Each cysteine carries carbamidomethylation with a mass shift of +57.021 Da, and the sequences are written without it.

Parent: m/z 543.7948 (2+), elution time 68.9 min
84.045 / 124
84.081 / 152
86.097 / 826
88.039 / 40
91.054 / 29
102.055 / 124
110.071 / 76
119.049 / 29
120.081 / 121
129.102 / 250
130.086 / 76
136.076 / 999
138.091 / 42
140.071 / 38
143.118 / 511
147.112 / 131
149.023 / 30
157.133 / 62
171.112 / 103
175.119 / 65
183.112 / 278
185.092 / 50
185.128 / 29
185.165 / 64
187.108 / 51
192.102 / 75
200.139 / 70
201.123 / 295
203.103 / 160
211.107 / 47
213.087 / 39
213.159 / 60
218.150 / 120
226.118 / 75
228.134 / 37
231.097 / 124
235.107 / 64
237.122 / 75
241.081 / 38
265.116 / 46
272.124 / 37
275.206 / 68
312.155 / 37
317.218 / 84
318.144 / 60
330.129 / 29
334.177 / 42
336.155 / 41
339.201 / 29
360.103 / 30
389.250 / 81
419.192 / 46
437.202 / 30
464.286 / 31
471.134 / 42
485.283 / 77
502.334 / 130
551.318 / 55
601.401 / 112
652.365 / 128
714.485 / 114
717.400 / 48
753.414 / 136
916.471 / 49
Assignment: GLYTTSFVAK
P(correct): 0.99
Molecular formula: C51H79N11O15
Theoretical neutral mass: 1085.5757 Da
Backbone bonds with an ion: 8 of 9
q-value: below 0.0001
From protein: Dolichyl-diphosphooligosaccharide--protein glycosyltransferase subunit 2 (G4LWX4)
Location: 211-220
Organism: Schistosoma mansoni
Measured neutral mass: 1085.575 Da
What each peak is: 84.081: immonium K-NH3 | 86.097: immonium L/I | 120.081: immonium F | 129.102: y1-H2O | 130.086: y1-NH3 | 136.076: immonium Y | 143.118: a2 | 147.112: y1 | 171.112: b2 | 185.092: internal TT-H2O | 200.139: y2-H2O | 201.123: y2-NH3 | 203.103: internal TT | 218.150: y2 | 235.107: internal SF | 237.122: internal YT-CO | 265.116: internal YT | 317.218: y3 | 318.144: internal TSF-H2O | 334.177: b3 | 336.155: internal TSF | 437.202: internal TTSF | 464.286: y4 | 551.318: y5 | 652.365: y6 | 753.414: y7 | 916.471: y8

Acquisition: Sample: Schistosoma mansoni. Experimental condition: material: male head; time: adult, 45 days after mouse infection; sex: male. Proteolytic enzyme: trypsin.